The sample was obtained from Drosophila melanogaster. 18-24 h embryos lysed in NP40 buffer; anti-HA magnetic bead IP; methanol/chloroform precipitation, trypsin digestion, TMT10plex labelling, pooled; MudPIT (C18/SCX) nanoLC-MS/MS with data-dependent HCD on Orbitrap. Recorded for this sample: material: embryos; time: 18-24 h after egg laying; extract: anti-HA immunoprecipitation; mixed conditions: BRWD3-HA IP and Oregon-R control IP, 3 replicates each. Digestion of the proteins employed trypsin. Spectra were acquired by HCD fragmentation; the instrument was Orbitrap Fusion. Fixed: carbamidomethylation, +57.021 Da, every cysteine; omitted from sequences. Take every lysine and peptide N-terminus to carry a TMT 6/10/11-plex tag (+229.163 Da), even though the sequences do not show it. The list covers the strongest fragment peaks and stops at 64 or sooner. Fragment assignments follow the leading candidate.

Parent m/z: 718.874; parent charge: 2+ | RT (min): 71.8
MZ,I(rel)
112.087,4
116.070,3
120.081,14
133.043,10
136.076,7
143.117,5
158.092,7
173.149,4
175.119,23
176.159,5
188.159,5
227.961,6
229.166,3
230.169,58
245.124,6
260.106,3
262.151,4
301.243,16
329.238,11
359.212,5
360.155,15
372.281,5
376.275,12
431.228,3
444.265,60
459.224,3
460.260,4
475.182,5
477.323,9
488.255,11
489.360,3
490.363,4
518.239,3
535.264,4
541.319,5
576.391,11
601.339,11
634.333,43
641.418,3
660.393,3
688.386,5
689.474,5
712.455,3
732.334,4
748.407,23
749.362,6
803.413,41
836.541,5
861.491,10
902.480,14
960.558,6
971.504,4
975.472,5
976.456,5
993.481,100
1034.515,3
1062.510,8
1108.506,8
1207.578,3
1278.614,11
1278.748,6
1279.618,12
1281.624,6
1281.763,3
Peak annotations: 112.087 -> R-NH3 immonium, 120.081 -> F immonium, 133.043 -> C(cam) immonium, 158.092 -> y1-NH3, 175.119 -> y1, 230.169 -> whole tag, 245.124 -> y2-NH3, 260.106 -> internal VC, 262.151 -> y2, 301.243 -> a1, 329.238 -> b1, 360.155 -> internal DPF, 444.265 -> b2, 459.224 -> internal PFDV, 475.182 -> internal DPFD, 518.239 -> y4-NH3, 535.264 -> y4, 541.319 -> b3, 634.333 -> y5, 660.393 -> a4, 688.386 -> b4, 732.334 -> y6-NH3, 749.362 -> y6, 803.413 -> b5, 902.480 -> b6, 975.472 -> y8-H2O, 976.456 -> y8-NH3, 993.481 -> y8, 1034.515 -> a7, 1062.510 -> b7, 1108.506 -> y9
Plausible peptides:
#1 VDPFDVCLSR	99%
Elemental formula: C60[13C]4H102N15[15N]O19S
Cleavages seen: 9 of 9
Protein: Bleomycin hydrolase (Dmel\CG1440, X2JEJ0)
Residues: 131-140